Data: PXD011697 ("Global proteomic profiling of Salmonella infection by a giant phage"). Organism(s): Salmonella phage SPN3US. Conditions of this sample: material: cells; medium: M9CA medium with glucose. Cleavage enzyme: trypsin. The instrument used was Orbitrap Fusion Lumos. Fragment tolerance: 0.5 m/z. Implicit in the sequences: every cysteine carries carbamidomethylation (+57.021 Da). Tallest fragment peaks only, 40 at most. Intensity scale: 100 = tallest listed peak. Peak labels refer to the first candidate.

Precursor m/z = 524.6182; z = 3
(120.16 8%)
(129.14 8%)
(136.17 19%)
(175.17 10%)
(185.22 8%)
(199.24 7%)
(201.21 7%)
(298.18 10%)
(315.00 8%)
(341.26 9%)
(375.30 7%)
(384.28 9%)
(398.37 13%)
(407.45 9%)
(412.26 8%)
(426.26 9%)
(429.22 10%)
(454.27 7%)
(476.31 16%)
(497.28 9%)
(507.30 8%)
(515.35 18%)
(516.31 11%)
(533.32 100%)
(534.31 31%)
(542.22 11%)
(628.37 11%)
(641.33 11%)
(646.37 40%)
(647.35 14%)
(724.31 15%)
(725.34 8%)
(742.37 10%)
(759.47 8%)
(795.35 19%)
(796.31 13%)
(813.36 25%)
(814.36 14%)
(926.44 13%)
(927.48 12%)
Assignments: 175.17 is y1 | 298.18 is b2 | 375.30 is y3 | 398.37 is b7-H2O(2+) | 429.22 is b3 | 476.31 is y4 | 515.35 is y5-H2O | 533.32 is y5 | 534.31 is y5 isotope | 542.22 is b4 | 628.37 is y6-H2O | 641.33 is b5 | 646.37 is y6 | 647.35 is y6 isotope | 724.31 is b6-H2O | 725.34 is b6-H2O isotope | 742.37 is b6 | 759.47 is y7 | 795.35 is b7-H2O | 813.36 is b7 | 814.36 is b7 isotope | 926.44 is b8
Peptide call: CHMLVTALLGTVTR
Confidence in the match: almost certain
Other contenders: none found
Elemental formula: C67H118N20O19S2
Theoretical neutral mass: 1570.8324 Da
Mass error: +0.3 ppm
Explained intensity: 71%
Backbone bonds with an ion: 11 of 13
Organism: Salmonella phage
Neutral mass: 1570.833 Da